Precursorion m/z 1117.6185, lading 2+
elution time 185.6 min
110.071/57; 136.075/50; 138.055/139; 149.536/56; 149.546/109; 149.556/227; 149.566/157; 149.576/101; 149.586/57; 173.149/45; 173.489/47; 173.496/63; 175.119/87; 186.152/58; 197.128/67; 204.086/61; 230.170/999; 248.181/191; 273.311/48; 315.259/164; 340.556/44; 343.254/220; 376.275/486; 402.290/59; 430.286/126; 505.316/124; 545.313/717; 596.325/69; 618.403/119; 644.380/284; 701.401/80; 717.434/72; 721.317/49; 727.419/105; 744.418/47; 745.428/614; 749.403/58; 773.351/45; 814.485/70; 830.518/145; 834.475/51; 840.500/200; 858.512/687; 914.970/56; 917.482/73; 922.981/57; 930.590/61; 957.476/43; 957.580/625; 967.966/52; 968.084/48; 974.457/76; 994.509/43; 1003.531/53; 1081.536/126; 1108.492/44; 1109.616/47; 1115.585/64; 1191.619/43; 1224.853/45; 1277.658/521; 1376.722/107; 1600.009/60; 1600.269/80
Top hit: [+229.1629]-LSDVTLVPVSC[+57.0215]SELEK[+229.1629]
Match confidence: 99%
Error: -2.5 ppm
Matched intensity: 70%
Precursor neutral mass: 2233.222 Da
Order not fixed by the main ion series: P8-V9, S12-E13
Assignments: int(VP) (197.128); cleaved tag (230.170); a1+ (315.259); b1+ (343.254); y1+ (376.275); a2+ (402.290); b2+ (430.286); y2+ (505.316); b3+ (545.313); y3+ (618.403); b4+ (644.380); a5+ (717.434); b5-H2O+ (727.419); b5+ (745.428); a6+ (830.518); y5+ (834.475); b6-H2O+ (840.500); b6+ (858.512); b7+ (957.580); y6+ (994.509); y7+ (1081.536); y9+ (1277.658); y10+ (1376.722)

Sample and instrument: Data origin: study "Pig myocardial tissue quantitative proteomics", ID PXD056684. The sample was obtained from Sus scrofa domesticus. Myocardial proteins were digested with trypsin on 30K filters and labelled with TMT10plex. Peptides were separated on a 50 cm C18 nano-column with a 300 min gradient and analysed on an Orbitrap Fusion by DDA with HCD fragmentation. Sample details: strain: Large White; material: myocardial tissue. enzyme=trypsin. Precursors were fragmented using HCD; instrument: Orbitrap Fusion.